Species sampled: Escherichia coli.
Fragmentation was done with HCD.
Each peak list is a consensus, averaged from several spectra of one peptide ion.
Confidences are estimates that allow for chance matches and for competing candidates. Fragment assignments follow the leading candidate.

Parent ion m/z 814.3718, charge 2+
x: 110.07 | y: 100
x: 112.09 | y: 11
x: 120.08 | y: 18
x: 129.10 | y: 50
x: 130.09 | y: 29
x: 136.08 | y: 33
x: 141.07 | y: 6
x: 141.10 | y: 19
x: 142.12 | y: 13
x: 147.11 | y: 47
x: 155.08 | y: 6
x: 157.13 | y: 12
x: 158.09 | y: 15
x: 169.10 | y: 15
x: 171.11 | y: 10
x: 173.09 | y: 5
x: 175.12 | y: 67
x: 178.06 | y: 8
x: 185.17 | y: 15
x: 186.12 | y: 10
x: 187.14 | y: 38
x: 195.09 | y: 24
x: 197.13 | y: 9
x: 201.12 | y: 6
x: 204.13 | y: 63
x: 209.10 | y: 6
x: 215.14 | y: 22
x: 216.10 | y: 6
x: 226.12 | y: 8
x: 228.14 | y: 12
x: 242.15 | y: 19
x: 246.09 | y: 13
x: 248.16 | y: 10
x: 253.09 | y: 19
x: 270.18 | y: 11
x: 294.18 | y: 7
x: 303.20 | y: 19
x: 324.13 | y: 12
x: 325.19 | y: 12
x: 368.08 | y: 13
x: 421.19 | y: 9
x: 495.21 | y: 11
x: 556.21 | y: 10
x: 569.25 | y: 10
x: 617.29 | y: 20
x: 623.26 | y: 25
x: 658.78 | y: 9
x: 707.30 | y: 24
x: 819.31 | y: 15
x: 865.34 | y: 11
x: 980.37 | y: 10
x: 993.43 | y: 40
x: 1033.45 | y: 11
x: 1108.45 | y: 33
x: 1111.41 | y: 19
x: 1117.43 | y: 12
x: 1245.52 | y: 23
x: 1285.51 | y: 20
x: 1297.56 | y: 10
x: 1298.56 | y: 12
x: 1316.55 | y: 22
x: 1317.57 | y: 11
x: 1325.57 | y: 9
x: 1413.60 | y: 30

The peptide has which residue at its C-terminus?
Lysine, i.e. K.

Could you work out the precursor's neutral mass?
1626.729 Da, where the mass equals 2 times (m/z − 1.00728).

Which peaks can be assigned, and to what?
110.07  Imm-H
120.08  Imm-F
129.10  y1-H2O
130.09  y1-NH3
136.08  Imm-Y
141.10  internal-PA-CO
147.11  y1
169.10  internal-PA
186.12  y2-H2O
187.14  a2
197.13  b2-H2O
204.13  y2
209.10  internal-AH
215.14  b2
253.09  internal-HD
294.18  b3-H2O
303.20  y3
324.13  internal-AHD
421.19  internal-PAHD
623.26  y10^2+
658.78  y11^2+
707.30  y12^2+
993.43  y8
1033.45  b9
1108.45  y9
1245.52  y10
1298.56  y11-H2O
1316.55  y11
1317.57  y11 isotope
1413.60  y12

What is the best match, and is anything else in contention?
ITPAHDFNDYEVGK + a sodium ion in place of a proton (+21.982 Da) (site open)
How sure: 99%
Next best: none

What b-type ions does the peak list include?
b2 and b9.